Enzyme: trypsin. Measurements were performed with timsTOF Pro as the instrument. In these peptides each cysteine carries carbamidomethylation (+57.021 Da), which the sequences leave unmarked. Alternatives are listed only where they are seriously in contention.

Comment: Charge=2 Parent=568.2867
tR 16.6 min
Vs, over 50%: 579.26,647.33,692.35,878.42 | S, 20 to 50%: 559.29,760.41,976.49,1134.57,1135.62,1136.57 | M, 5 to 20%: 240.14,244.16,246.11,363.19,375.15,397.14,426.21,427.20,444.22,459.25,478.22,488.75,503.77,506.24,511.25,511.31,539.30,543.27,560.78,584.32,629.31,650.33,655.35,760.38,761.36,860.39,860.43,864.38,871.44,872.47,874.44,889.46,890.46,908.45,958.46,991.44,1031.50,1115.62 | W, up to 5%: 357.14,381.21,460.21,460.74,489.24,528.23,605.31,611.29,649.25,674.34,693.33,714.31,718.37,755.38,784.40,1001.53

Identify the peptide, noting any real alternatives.
* EKWLTDSEK (very strong)

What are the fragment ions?
878.42: y7, 692.35: y6, 579.26: y5, 559.29: prec-H2O++, 478.22: y4, 426.21: b3-H2O, 363.19: y3, 427.20: b3-NH3, 444.22: b3, 860.43: b7, 240.14: b2-H2O, 503.77: y8++, 539.30: b4-H2O, 460.21: y4-H2O, 674.34: y6-H2O, 755.38: b6-H2O

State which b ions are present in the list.
b3 and b7.